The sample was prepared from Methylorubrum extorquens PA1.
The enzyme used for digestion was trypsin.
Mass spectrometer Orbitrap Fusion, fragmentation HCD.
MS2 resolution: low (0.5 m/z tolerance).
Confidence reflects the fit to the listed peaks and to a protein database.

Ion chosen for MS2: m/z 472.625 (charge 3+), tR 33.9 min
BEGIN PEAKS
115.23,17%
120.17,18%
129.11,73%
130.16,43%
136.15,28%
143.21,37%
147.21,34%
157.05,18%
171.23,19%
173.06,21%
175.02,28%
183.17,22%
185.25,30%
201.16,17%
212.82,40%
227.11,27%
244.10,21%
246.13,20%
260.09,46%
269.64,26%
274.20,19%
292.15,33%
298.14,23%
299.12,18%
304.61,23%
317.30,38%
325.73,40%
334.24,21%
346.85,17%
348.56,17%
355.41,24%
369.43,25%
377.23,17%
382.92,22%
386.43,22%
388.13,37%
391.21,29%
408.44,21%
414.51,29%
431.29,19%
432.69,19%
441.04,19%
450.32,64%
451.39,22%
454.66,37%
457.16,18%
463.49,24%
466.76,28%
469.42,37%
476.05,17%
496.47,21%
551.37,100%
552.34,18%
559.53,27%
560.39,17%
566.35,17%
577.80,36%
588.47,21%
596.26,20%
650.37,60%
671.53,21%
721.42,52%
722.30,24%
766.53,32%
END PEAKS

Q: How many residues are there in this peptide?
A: Length: 13 residues.

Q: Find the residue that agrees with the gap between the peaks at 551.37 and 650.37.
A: The residue matching the gap of 99.00 is valine (V), residue mass 99.07.

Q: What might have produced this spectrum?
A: KKIVPEAVYAGIK (confident, 99%)

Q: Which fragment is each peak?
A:
147.21,y1
260.09,y2
317.30,y3
551.37,y5
650.37,y6
325.73,y6++
721.42,y7
469.42,b4
566.35,b5
348.56,b6++
766.53,b7
129.11,y1-H2O or b2++
466.76,precursor-H2O+++
136.15,Imm-Y
552.34,y5 isotope
722.30,y7 isotope

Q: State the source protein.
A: Helix-hairpin-helix domain-containing protein (KEC54_14150, A0A1P8QU88), residues 101 to 113; number of other genes with the same peptide: 1.

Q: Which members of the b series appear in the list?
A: b4, b5, b6 and b7.

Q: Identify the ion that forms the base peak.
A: Peak at m/z 551.37, assigned y5: the last 5 residues (YAGIK), charge 1+.

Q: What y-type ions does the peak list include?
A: y1, y2, y3, y5, y6 and y7.